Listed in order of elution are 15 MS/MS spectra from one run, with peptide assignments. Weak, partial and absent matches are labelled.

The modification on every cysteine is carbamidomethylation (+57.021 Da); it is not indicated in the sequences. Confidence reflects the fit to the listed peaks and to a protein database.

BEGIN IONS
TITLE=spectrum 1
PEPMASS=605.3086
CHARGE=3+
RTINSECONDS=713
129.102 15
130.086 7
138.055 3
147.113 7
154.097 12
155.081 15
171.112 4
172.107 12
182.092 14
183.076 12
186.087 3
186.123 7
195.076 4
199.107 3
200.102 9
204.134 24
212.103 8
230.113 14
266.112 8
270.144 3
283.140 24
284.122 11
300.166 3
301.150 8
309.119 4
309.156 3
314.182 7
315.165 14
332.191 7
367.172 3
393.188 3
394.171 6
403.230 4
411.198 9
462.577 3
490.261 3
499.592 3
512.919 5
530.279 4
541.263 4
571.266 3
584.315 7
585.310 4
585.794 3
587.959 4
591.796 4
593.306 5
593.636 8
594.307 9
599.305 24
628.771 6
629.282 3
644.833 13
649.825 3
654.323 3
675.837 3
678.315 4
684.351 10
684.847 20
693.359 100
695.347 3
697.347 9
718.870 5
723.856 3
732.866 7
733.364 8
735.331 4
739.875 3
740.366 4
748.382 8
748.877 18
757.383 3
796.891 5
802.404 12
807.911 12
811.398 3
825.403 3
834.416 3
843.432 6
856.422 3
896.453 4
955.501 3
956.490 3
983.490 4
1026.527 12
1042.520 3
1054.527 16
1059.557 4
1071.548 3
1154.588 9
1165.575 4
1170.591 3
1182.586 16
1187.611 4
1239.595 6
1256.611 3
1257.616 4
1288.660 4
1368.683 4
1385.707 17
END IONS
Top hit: unknown

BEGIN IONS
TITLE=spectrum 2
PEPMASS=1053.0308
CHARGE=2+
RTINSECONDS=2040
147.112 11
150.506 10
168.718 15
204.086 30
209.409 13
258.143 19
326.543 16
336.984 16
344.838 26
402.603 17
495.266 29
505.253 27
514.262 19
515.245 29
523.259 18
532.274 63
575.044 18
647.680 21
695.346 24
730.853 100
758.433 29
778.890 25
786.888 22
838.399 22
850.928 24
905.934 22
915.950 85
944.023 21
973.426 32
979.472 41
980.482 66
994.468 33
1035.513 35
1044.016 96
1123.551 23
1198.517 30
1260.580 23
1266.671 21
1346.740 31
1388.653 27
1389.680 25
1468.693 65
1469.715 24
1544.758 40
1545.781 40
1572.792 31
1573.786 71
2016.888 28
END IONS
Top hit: GLQSHISDREHQAIQEQK via the M+1 peak
ID confidence: 0.90
PTMs: none | Theoretical neutral mass: 2103.0457 Da
Annotated peaks: y1 (147.112) | y2-NH3 (258.143) | a5 (495.266) | b5-H2O (505.253) | y4-H2O (514.262) | y4-NH3 (515.245) | b5 (523.259) | y4 (532.274) | b14^2+ (786.888) | b8 (838.399) | b15^2+ (850.928) | b17^2+ (979.472) | p-NH3^2+ (1044.016) | b10 (1123.551) | b11 (1260.580) | y10 (1266.671) | b12 (1388.653) | y12 (1468.693) | b14 (1572.792) | b14 isotope (1573.786)

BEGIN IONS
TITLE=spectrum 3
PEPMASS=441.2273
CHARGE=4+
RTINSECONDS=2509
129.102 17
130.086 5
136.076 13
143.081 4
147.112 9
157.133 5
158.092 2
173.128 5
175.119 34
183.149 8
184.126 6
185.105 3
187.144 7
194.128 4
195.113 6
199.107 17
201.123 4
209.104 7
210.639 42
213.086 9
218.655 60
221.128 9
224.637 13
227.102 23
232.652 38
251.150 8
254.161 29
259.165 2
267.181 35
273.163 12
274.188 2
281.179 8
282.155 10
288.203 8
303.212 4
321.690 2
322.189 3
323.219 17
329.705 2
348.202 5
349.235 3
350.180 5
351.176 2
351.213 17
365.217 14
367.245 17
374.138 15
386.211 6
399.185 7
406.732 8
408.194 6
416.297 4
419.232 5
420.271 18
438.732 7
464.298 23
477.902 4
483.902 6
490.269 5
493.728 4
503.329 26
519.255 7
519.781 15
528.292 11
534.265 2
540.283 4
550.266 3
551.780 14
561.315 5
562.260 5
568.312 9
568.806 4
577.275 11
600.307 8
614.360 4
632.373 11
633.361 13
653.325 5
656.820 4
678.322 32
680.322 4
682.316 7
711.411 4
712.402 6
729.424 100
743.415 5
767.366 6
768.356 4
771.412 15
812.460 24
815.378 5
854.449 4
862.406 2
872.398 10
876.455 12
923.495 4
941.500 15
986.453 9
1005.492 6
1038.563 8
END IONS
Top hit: TPLHAAALNGHTECLR via the M+1 peak
ID confidence: 0.90
PTMs: only the fixed ones | Theoretical neutral mass: 1759.8788 Da | From protein: ANKRD28 (MEDL_63592, A0A8S3V2N4) | Location: 598-613 | Organism: Mytilus edulis
Annotated peaks: y1-NH3 (158.092) | y1 (175.119) | b2 (199.107) | y2 (288.203) | y6-H2O^2+ (399.185) | y6^2+ (408.194) | y13^3+ (483.902) | y8^2+ (493.728) | y9^2+ (550.266) | y4 (577.275) | y12^2+ (656.820) | y5 (678.322) | y6 (815.378) | y7 (872.398) | y8 (986.453)

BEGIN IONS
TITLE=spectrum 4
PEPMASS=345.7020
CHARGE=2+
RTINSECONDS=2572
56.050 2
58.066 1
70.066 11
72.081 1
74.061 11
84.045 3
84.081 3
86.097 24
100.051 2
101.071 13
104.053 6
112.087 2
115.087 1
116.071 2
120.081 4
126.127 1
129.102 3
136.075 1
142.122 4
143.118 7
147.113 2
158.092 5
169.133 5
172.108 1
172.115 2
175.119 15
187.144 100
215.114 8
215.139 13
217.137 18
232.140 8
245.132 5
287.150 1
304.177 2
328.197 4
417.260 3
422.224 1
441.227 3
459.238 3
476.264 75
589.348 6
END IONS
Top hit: no reliable match

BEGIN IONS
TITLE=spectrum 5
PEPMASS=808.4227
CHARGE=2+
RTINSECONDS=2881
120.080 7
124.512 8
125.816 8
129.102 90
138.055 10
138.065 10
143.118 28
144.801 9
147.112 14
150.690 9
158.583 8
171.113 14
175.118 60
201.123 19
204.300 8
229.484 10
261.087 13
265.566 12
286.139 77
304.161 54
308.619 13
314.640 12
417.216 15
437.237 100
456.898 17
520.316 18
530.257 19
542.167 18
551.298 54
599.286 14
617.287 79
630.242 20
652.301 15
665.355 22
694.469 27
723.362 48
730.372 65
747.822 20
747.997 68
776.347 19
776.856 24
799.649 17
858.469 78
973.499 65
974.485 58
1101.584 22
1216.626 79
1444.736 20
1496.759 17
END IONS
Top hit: AVDIDKDKLSPEER via the M+1 peak
ID confidence: 0.99
PTMs: none | Theoretical neutral mass: 1613.8261 Da | From protein: Polypeptide N-acetylgalactosaminyltransferase (MEDL_27625, A0A8S3RZH6) | Location: 144-157 | Organism: Mytilus edulis
Annotated peaks: a2 (143.118) | b2 (171.113) | y1 (175.118) | LS internal (201.123) | b3 (286.139) | y2 (304.161) | y4 (530.257) | y9^2+ (551.298) | y5-H2O (599.286) | y5 (617.287) | y11^2+ (665.355) | y6 (730.372) | y7 (858.469) | y8 (973.499) | y9 (1101.584) | y10 (1216.626) | y12 (1444.736)

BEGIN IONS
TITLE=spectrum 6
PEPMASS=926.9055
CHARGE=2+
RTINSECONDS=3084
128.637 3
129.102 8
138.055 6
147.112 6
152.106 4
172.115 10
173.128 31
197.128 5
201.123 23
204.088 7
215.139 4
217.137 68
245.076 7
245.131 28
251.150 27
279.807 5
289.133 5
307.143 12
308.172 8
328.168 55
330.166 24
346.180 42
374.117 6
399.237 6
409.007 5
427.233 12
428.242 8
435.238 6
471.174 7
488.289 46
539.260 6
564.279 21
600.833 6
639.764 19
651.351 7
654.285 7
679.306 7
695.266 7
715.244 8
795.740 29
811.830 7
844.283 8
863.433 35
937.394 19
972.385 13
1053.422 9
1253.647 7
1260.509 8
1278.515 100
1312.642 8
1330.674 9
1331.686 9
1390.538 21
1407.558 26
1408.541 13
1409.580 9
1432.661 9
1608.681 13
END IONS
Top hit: MITVEPEDEEDEKCK via the M+1 peak
ID confidence: 0.99
PTMs: only the fixed ones | Theoretical neutral mass: 1850.7914 Da | From protein: Uncharacterized protein (MEDL_4328, A0A8S3Q444) | Location: 60-74 | Organism: Mytilus edulis
Annotated peaks: y1-H2O (129.102) | y1 (147.112) | TV-CO internal (173.128) | IT-H2O internal (197.128) | TV internal (201.123) | IT internal (215.139) | a2 (217.137) | ED internal (245.076) | b2 (245.131) | y2-H2O (289.133) | y2 (307.143) | b3-H2O (328.168) | TVE internal (330.166) | b3 (346.180) | EDE internal (374.117) | b4-H2O (427.233) | y3 (435.238) | EPED internal (471.174) | y4 (564.279) | y10^2+ (639.764) | y5 (679.306) | PEDEED internal (715.244) | y7 (937.394) | y10-H2O (1260.509) | y10 (1278.515) | y11-NH3 (1390.538) | y11 (1407.558)

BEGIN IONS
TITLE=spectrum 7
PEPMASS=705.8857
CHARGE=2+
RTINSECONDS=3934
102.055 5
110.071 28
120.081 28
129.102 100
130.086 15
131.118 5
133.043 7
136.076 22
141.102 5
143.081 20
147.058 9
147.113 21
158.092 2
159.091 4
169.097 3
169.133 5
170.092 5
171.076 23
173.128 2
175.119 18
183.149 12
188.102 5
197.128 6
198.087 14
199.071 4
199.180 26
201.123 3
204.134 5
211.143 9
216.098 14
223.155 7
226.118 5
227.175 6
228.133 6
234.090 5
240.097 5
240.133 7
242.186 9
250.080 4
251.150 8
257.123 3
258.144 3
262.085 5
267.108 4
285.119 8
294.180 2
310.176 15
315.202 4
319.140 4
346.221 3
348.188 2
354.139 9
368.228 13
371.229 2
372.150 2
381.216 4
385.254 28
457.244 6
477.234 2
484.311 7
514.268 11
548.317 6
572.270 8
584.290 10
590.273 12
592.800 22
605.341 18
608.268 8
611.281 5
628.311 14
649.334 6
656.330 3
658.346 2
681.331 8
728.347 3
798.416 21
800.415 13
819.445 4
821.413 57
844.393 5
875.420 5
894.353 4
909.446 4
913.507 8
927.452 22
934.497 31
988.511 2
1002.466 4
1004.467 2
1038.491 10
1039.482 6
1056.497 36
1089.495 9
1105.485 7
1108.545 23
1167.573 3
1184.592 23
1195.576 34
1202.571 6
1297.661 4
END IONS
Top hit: ILKEE(me)GVNGFYK
ID confidence: 0.35
Close rivals: another sequence or form, 0.65
Annotated peaks: E immonium (102.055) | F immonium (120.081) | y1-H2O (129.102) | y1-NH3 (130.086) | Y immonium (136.076) | y1 (147.113) | a2 (199.180) | b2 (227.175) | y2 (310.176) | NGF internal (319.140) | LKE internal (371.229) | y3 (457.244) | b4 (484.311) | y4 (514.268) | y10-NH3^2+ (584.290) | y10^2+ (592.800) | y5-NH3 (611.281) | y5 (628.311) | y11^2+ (649.334) | y8-H2O (909.446) | y8 (927.452) | y9-H2O (1038.491) | y9-NH3 (1039.482) | y9 (1056.497) | y10-NH3 (1167.573) | y10 (1184.592) | y11 (1297.661)

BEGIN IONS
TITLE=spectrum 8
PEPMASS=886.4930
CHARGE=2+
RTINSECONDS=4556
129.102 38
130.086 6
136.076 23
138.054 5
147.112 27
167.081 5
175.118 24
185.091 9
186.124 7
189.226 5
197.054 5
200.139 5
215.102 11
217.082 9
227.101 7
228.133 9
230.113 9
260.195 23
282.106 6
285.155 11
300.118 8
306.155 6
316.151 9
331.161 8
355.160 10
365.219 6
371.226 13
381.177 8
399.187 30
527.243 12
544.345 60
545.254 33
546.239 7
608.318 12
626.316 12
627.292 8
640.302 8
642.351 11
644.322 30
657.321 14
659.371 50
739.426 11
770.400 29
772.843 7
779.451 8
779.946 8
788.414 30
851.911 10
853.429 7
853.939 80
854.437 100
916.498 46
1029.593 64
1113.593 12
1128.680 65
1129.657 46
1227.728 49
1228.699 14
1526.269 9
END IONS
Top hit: VDTTQVVLKEN(deam)GVQLK
ID confidence: 0.98
PTMs: deamidation on N11 | Theoretical neutral mass: 1770.9727 Da | From protein: SEPT7 (MEDL_45425, A0A8S3TVI5) | Location: 284-299 | Organism: Mytilus edulis
Annotated peaks: y1-H2O (129.102) | y1-NH3 (130.086) | y1 (147.112) | QV-CO internal (200.139) | b2 (215.102) | DT internal (217.082) | QV internal (228.133) | TQ internal (230.113) | y2 (260.195) | GVQ internal (285.155) | b3 (316.151) | TTQ internal (331.161) | y3-NH3 (371.226) | b4-H2O (399.187) | b5-H2O (527.243) | y5 (544.345) | b5 (545.254) | b6-H2O (626.316) | b6-NH3 (627.292) | y6-NH3 (642.351) | b6 (644.322) | y6 (659.371) | y7-H2O (770.400) | y14^2+ (779.451) | y14^2+ isotope (779.946) | y7 (788.414) | y8 (916.498) | y9 (1029.593) | y11 (1227.728)

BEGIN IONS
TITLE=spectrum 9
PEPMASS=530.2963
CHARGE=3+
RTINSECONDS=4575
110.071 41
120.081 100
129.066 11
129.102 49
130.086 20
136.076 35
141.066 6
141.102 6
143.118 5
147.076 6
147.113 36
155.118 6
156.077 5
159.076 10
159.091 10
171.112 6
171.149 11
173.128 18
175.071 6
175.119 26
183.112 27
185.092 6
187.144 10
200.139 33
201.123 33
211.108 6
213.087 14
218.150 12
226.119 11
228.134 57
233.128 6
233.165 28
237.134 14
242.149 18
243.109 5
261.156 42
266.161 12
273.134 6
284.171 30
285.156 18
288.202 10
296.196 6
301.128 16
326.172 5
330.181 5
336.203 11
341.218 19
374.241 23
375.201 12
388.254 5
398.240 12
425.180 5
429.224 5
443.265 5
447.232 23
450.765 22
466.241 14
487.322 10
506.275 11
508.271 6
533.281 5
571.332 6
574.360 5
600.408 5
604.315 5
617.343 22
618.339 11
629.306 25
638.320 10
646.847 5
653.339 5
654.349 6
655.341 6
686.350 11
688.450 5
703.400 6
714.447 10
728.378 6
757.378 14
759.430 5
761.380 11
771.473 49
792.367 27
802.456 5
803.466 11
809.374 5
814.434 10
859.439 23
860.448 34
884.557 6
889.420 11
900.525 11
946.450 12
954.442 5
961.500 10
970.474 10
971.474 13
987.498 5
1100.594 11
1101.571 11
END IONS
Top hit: INLFLQNQAVYHK via the M+1 peak
ID confidence: 0.99
PTMs: none | Theoretical neutral mass: 1586.8569 Da
Annotated peaks: H immonium (110.071) | F immonium (120.081) | y1-H2O (129.102) | y1-NH3 (130.086) | Y immonium (136.076) | y1 (147.113) | a2 (200.139) | b2-NH3 (211.108) | b2 (228.134) | y2-H2O (266.161) | y2 (284.171) | b3 (341.218) | LFL internal (374.241) | NLF internal (375.201) | y3-H2O (429.224) | y3 (447.232) | y5 (617.343) | y6-NH3 (728.378) | y7 (859.439) | y7 isotope (860.448) | y8-NH3 (970.474) | y8-NH3 isotope (971.474) | y8 (987.498)

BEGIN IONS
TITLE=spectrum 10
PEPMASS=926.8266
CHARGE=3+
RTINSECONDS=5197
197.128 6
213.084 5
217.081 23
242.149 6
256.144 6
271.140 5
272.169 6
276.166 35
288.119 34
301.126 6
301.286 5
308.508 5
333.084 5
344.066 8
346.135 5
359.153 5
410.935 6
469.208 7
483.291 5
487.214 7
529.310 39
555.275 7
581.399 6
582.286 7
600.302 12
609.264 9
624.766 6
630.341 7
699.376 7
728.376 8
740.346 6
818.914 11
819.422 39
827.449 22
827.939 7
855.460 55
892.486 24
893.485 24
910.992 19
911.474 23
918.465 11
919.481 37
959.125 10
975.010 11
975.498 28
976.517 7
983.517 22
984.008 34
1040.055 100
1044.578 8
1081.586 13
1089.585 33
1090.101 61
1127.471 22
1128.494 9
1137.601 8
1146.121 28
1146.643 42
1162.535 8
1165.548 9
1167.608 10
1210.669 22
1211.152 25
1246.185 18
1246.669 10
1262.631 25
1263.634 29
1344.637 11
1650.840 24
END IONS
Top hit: SEAAQLVLQQGPTGHGVFLVRPSETR via the M+1 peak
ID confidence: 0.60
Close rivals: SEAAQLVLQ(deam)QGPTGHGVFLVRPSETR, 0.20; another sequence or form, 0.20
The extra dalton could be deamidation or an isotope peak.
Annotated peaks, taking the likeliest candidate: b2 (217.081) | AAQ internal (271.140) | y2 (276.166) | b3 (288.119) | b4 (359.153) | b5-H2O (469.208) | b5 (487.214) | b6-H2O (582.286) | b6 (600.302) | b7 (699.376) | y6-NH3 (728.376) | y7-NH3 (827.449) | y16^2+ (855.460) | y17-NH3^2+ (910.992) | y17^2+ (919.481) | y18-NH3^2+ (975.010) | y18^2+ (983.517) | y19^2+ (1040.055) | y20^2+ (1089.585) | y21-NH3^2+ (1137.601) | y21^2+ (1146.121)

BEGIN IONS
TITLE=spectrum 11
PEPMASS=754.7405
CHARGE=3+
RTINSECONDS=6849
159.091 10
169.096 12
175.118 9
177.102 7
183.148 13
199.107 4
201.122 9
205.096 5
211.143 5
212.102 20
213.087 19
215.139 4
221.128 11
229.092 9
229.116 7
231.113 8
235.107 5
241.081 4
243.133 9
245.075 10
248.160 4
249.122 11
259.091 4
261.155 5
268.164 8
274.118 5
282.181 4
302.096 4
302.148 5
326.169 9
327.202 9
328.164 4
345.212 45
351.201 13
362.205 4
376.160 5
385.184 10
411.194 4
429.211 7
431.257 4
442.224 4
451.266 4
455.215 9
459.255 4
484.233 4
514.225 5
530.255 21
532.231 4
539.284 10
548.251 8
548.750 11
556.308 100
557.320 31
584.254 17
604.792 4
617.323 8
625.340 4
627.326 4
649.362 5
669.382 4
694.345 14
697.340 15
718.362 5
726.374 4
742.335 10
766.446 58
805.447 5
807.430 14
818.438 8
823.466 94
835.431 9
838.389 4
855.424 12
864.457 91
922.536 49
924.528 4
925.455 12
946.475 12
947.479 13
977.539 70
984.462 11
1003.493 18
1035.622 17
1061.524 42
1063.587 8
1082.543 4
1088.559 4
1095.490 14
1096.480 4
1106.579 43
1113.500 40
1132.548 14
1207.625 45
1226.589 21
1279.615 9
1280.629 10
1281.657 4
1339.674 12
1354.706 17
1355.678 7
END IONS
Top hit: GDKQTPDIEEIIVGPLPNPTK via the M+1 peak
ID confidence: 0.99
PTMs: none | Theoretical neutral mass: 2260.1951 Da | From protein: Amine oxidase (MEDL_41478, A0A8S3TAR4) | Location: 4-24 | Organism: Mytilus edulis
Annotated peaks: PL-CO internal (183.148) | TP internal (199.107) | DI-CO internal (201.122) | PL internal (211.143) | PN internal (212.102) | PD internal (213.087) | IE-CO internal (215.139) | y4-H2O^2+ (221.128) | DI internal (229.116) | EE-H2O internal (241.081) | IE internal (243.133) | y2 (248.160) | EE internal (259.091) | GPL internal (268.164) | PDI internal (326.169) | y3-H2O (327.202) | y3 (345.212) | b4-H2O (411.194) | b4 (429.211) | y4-NH3 (442.224) | PDIE internal (455.215) | y4 (459.255) | b5 (530.255) | y5-NH3 (539.284) | b10-H2O^2+ (548.251) | b10-H2O^2+ isotope (548.750) | y5 (556.308) | PDIEE internal (584.254) | b11-H2O^2+ (604.792) | PDIEEI internal (697.340) | b7 (742.335) | y7 (766.446) | y8 (823.466) | b8-NH3 (838.389) | b8 (855.424) | y9 (922.536) | b9 (984.462) | y10 (1035.622) | b10-H2O (1095.490) | b10-NH3 (1096.480) | b10 (1113.500) | b11 (1226.589) | b12 (1339.674)

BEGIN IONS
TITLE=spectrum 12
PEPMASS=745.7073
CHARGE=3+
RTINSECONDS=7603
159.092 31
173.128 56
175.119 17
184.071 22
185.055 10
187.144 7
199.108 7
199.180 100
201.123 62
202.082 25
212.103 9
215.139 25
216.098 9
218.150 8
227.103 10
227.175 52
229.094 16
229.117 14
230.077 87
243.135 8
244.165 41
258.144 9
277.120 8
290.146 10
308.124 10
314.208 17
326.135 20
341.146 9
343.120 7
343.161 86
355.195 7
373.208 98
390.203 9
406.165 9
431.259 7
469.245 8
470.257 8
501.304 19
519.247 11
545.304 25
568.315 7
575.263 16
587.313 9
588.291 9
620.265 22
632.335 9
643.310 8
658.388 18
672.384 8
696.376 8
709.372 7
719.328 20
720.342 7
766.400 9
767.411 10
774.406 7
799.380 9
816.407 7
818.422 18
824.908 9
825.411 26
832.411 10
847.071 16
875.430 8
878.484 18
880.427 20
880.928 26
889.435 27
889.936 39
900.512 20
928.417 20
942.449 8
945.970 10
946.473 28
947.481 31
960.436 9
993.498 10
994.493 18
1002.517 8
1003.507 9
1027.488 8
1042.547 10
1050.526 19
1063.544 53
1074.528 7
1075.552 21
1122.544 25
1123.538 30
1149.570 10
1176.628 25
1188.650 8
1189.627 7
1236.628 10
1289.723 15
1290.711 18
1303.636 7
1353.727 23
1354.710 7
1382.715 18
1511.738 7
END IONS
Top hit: NDLIETMNNLKEWMKPEK via the M+2 peak
ID confidence: 0.98
PTMs: none | Theoretical neutral mass: 2232.0919 Da
Annotated peaks: W immonium (159.092) | a2 (202.082) | b2 (230.077) | y2-H2O (258.144) | b3-NH3 (326.135) | b3 (343.161) | y3-H2O (355.195) | y3 (373.208) | y4 (501.304) | KEWM internal (575.263) | y5 (632.335) | y13-NH3^2+ (816.407) | y6 (818.422) | y13^2+ (824.908) | y13^2+ isotope (825.411) | y14-H2O^2+ (880.427) | y14-NH3^2+ (880.928) | y14^2+ (889.435) | y14^2+ isotope (889.936) | y15^2+ (945.970) | y15^2+ isotope (946.473) | y16-H2O^2+ (993.498) | y16^2+ (1002.517) | y8 (1075.552) | y9 (1188.650)

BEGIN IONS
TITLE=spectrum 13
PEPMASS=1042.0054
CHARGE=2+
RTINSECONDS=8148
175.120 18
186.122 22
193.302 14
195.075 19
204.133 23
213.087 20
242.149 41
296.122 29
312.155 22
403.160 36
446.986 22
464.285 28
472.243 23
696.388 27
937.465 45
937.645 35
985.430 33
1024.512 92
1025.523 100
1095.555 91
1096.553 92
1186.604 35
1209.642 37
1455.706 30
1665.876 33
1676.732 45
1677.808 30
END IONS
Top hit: IQGSNQDMLASACELFLGK via the M+1 peak
ID confidence: 0.90
PTMs: only the fixed ones | Theoretical neutral mass: 2080.9922 Da | From protein: FLOT (MEDL_56872, A0A8S3UFP1) | Location: 68-86 | Organism: Mytilus edulis
Annotated peaks: y2-H2O (186.122) | y2 (204.133) | b2 (242.149) | CEL internal (403.160) | y4 (464.285) | y8 (937.465) | y9 (1024.512) | y9 isotope (1025.523) | y10 (1095.555) | y10 isotope (1096.553)

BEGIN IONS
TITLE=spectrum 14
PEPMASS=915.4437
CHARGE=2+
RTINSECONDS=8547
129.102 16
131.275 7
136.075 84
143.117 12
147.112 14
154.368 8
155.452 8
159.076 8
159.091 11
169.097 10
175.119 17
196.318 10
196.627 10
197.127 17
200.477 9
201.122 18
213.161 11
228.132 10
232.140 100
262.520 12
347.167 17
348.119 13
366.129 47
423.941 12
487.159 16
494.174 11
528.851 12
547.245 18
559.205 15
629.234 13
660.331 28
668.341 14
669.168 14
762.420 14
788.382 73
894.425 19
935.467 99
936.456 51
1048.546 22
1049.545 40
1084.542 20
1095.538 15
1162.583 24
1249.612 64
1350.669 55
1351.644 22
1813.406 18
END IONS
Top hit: VHEATENITQMEEGIK via the M+1 peak
ID confidence: 0.65
Close rivals: another sequence or form, 0.35
Annotated peaks: y1-H2O (129.102) | y1 (147.112) | y14-NH3^2+ (788.382) | b8 (894.425) | y8 (935.467) | y9 (1048.546) | y9 isotope (1049.545) | y10 (1162.583)

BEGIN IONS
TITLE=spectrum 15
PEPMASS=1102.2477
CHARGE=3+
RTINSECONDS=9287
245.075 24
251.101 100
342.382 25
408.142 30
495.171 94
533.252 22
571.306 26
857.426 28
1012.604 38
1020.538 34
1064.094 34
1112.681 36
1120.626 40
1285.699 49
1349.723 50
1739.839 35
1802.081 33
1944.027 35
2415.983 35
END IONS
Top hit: SYEDIQTDLIALEEEKDSLVQQLQLALAK via the M+1 peak
ID confidence: 0.15
Close rivals: SYEDIQTDLIALEEEKDSLVQ(deam)QLQLALAK, 0.10; SYEDIQTDLIALEEEKDSLVQQ(deam)LQLALAK, 0.10; SYEDIQTDLIALEEEKDSLVQQLQ(deam)LALAK, 0.10; another sequence or form, 0.55
Annotated peaks, taking the likeliest candidate: b2 (251.101) | YED internal (408.142) | b4 (495.171) | y9 (1012.604)

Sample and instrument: organism=Mytilus edulis. Sample details: material: digestive gland mitochondria; extract: phosphoprotein enrichment; treatment: hypoxia-reoxygenation (10 min anoxia, 15 min reoxygenation). Protein cleavage by trypsin. Tandem mass spectra were obtained on Q Exactive.